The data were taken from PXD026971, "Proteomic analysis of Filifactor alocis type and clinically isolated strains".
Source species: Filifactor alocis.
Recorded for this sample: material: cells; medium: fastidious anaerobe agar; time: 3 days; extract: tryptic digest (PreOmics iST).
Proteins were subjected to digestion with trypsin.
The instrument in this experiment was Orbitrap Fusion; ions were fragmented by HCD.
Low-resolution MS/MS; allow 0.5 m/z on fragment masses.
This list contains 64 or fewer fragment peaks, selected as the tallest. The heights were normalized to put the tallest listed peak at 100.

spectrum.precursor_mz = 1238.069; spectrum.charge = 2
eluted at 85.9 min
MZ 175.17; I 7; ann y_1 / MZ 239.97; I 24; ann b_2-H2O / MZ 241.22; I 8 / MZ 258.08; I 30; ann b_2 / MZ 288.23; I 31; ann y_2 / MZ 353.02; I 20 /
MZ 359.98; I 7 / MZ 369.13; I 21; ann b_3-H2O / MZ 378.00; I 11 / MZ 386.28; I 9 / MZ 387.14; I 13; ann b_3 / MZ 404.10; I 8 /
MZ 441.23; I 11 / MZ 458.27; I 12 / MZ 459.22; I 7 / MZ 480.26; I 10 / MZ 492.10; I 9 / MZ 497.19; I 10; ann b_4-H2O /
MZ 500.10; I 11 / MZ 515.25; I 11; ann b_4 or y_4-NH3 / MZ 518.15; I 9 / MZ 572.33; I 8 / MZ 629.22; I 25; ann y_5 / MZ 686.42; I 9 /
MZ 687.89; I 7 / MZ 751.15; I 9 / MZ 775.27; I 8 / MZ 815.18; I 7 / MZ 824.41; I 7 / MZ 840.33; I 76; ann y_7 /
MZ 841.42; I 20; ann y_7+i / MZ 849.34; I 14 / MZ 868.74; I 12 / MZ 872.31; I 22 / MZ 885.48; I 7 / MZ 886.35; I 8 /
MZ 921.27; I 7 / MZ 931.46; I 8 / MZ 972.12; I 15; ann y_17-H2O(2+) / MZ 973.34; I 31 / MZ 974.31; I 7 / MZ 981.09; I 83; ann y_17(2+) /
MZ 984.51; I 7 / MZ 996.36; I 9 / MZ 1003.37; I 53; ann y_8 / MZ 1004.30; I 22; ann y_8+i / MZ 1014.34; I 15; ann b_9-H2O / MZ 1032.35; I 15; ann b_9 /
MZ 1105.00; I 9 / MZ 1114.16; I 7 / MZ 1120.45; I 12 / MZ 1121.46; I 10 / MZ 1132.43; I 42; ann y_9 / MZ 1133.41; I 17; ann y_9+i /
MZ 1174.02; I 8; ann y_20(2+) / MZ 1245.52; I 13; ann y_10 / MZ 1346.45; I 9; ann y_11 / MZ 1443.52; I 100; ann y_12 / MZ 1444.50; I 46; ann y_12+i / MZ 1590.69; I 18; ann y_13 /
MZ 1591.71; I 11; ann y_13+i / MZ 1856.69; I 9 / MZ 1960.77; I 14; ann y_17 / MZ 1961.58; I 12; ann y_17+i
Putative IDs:
- EQEQPDGTFPTIEYPNPEDLR, 0.99
Modifications: none
Chemical formula: C108H159N27O40
Calculated monoisotopic mass: 2474.1238 Da
Backbone bonds with an ion: 14 of 20
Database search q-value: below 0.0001
Neutral mass: 2474.123 Da
Stretches of unproven order: P5-T8, P15-N16, P17-D19